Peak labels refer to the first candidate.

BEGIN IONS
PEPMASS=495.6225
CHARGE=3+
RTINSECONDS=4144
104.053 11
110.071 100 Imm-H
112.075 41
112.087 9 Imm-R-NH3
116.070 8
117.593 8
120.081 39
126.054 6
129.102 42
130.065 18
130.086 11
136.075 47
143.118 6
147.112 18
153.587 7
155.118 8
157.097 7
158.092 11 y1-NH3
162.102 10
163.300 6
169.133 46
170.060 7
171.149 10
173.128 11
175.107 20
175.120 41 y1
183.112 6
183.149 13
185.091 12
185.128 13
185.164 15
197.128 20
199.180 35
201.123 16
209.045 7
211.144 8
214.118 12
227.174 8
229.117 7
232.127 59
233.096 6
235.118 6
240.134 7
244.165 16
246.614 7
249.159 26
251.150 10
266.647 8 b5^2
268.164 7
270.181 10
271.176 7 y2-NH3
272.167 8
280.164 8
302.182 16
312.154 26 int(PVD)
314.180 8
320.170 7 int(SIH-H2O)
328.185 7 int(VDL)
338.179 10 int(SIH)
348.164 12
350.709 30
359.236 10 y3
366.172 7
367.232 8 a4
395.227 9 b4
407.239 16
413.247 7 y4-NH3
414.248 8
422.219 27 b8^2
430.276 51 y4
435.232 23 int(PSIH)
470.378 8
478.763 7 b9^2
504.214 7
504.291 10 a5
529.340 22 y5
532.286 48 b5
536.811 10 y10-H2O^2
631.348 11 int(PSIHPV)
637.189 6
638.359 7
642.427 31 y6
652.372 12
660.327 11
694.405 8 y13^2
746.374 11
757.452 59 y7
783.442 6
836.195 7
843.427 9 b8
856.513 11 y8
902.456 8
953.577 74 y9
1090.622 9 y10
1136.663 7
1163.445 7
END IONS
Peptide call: PPSIHPVDLVAALR [firm, 99%]
Modifications: none | Elemental formula: C68H113N19O18 | Intensity explained: 42% | Cleavages seen: 10 of 13 | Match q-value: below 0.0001 | Protein match: Putative Helicase (C-terminal) (NITMOv2_2415, A0A0K2GCZ6) | Residues: 2-15 | Protein's organism: Nitrospira moscoviensis

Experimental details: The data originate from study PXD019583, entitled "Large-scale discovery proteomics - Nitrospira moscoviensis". The origin of the sample is Nitrospira moscoviensis. The sample: run type: fraction series; strain: M-1; genome: NZ_CP011801.1; material: cells; medium: NOB mineral salts medium with nitrite; setting: membrane bioreactor, steady state; extract: soluble protein fraction, high pH reversed-phase fractionated; fraction: high pH fraction 6. Enzymatic digestion was performed using trypsin. What were the spectra measured on? Q Exactive.